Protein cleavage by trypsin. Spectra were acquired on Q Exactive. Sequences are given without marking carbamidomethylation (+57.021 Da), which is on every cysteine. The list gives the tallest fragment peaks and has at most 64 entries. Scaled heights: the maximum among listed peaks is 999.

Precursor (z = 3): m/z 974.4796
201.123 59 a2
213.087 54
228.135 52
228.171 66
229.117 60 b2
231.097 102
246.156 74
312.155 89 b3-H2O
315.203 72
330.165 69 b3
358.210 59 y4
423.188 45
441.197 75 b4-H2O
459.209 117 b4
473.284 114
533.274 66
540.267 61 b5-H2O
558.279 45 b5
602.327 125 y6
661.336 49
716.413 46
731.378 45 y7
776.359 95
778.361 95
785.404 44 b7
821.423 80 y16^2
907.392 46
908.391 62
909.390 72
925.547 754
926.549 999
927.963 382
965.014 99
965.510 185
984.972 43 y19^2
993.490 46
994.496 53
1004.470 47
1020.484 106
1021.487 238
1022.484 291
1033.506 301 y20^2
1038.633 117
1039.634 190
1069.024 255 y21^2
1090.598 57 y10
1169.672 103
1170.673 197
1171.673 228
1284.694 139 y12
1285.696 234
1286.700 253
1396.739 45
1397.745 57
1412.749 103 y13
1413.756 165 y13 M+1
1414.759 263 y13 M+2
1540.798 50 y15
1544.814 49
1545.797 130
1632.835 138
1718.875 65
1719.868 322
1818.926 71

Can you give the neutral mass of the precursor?
Neutral mass = 3 × (m/z − 1.00728) = 2920.417 Da.

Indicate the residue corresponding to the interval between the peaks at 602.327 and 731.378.
The gap is 129.051, which matches glutamate (E), residue mass 129.043.

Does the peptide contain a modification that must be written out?
No, none.

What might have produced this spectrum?
EVTEVNIAPDPDTGAQGHFLVELMGGPK (0.99)
Apparently also in the isolation window: KVSSMQDMIPLLEQVAR (2+), giving b2 228.171, y2 246.156, b3 315.203, y4 473.284, b5 533.274, b6 661.336, b7 776.359, y8 925.547, b9 1020.484, y9 1038.633, y10 1169.672